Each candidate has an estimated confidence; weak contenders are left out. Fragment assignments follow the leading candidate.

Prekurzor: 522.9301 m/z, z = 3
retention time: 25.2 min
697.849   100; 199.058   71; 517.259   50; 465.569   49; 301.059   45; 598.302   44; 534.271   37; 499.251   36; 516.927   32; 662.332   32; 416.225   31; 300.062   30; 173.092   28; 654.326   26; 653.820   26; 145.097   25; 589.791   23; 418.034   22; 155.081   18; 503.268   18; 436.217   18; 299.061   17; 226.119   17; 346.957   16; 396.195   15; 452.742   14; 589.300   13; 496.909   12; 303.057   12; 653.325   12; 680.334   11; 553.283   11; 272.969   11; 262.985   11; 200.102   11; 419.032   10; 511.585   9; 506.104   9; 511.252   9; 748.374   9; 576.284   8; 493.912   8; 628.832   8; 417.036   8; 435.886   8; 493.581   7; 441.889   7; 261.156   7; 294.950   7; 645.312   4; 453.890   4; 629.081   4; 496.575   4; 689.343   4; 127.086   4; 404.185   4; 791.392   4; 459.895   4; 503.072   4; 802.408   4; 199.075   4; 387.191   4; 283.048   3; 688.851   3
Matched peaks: 416.225: y4+, 553.283: y5+ +H, 654.326: y6+ +T, 791.392: y7+ +H, 396.195: y7++, 452.742: y8++ +L, 534.271: y9++ +Y, 598.302: y10++ +Q, 662.332: y11++ +Q, 441.889: y11+++, 697.849: y12++ +A, 465.569: y12+++, 748.374: y13++ +T, 499.251: y13+++, 173.092: b2+ +AT, 576.284: b10++, 200.102: y4-NH3++, 387.191: y7-H2O++, 589.300: y10-H2O++, 589.791: y10-NH3++, 653.325: y11-H2O++, 653.820: y11-NH3++, 688.851: y12-H2O++, 689.343: y12-NH3++, 155.081: b2-H2O+, 226.119: b3-H2O+, 145.097: a2+, 516.927: precursor-H2O+++, 517.259: precursor-NH3+++
Proposed peptide: ATAQQYLHTHPSGR
Confidence in the match: 99%
Error: -0.9 ppm
Intensity explained: 62%
Measured neutral mass: 1565.768 Da

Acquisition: The sample analysed here came from Homo sapiens. The method of fragmentation was HCD.